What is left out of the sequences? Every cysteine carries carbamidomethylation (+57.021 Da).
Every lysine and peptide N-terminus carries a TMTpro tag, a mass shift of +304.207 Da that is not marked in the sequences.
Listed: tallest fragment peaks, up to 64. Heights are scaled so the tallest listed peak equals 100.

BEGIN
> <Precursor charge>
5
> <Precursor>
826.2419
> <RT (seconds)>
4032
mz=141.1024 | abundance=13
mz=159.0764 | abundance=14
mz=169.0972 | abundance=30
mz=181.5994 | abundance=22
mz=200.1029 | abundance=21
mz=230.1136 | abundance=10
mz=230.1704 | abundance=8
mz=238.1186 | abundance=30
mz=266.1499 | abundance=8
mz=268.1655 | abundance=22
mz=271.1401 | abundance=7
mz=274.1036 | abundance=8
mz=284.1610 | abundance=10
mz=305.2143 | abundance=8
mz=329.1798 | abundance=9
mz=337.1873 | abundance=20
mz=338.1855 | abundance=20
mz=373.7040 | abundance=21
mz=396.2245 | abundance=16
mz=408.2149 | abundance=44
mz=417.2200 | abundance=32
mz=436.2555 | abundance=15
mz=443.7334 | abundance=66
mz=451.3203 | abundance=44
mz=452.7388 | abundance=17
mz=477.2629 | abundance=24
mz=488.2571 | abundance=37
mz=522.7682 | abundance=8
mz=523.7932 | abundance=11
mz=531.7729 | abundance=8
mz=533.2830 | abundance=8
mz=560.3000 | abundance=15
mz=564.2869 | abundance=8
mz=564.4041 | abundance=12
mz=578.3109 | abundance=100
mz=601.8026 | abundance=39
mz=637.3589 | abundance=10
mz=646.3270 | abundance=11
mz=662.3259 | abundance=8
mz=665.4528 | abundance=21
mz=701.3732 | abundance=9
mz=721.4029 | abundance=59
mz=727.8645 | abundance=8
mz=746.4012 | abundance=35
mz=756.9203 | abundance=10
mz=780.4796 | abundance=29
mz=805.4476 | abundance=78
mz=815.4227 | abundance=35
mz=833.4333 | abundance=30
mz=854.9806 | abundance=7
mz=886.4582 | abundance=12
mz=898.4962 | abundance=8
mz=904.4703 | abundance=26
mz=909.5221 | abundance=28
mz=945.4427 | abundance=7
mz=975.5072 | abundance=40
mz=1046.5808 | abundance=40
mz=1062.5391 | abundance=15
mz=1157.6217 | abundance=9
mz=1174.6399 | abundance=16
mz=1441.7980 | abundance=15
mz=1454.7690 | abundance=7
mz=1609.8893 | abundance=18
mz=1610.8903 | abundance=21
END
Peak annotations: 141.1024 -> int PA-CO, 159.0764 -> int AS, 169.0972 -> int PA, 200.1029 -> int AQ, 230.1136 -> int ASA, 266.1499 -> int PAP, 268.1655 -> int VPA, 271.1401 -> int AAQ, 274.1036 -> int GDT, 284.1610 -> int SVP, 305.2143 -> cleaved tag, 337.1873 -> int PAPA, 396.2245 -> int PAVQ, 436.2555 -> int PAPAV, 451.3203 -> y(1)+, 477.2629 -> b(2)+, 523.7932 -> y(6)++, 533.2830 -> int PAVQH, 560.3000 -> b(3)-H2O+, 564.4041 -> y(2)+, 578.3109 -> b(3)+, 637.3589 -> y(8)++, 662.3259 -> int PAVQHE, 665.4528 -> y(3)+, 721.4029 -> y(10)++, 746.4012 -> b(5)+, 756.9203 -> y(11)++, 780.4796 -> y(4)+, 805.4476 -> y(12)++, 815.4227 -> b(6)-H2O+, 833.4333 -> b(6)+, 854.9806 -> y(13)++, 886.4582 -> b(7)-H2O+, 898.4962 -> y(14)++, 904.4703 -> b(7)+, 909.5221 -> y(5)+, 975.5072 -> b(8)+, 1046.5808 -> y(6)+, 1062.5391 -> b(9)+, 1157.6217 -> y(7)-NH3+, 1174.6399 -> y(7)+, 1441.7980 -> y(10)+, 1609.8893 -> y(12)+, 1610.8903 -> y(12)+ 13C
Peptide call: GDTPASAASTGAAQIISAAGDTLSVPAPAVQHEDTIK (confidence 99%)
Modifications: only the fixed ones
Calculated mass: 4126.1679 Da
Explained intensity: 71%
Backbone bonds with an ion: 20 of 36
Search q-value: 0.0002
Species: Mus musculus
Neutral mass: 4126.173 Da
Residues the ladder does not order: G1-D2, P4-A5, T10-L23, P28-A29

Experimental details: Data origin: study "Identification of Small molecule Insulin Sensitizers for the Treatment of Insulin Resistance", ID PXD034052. Source organism: Mus musculus. Sample details: multiplex: pooled TMTpro-16plex channels of mixed experimental conditions. Digestion: trypsin. The peptide ions were fragmented by HCD; the mass spectrometer was Orbitrap Eclipse.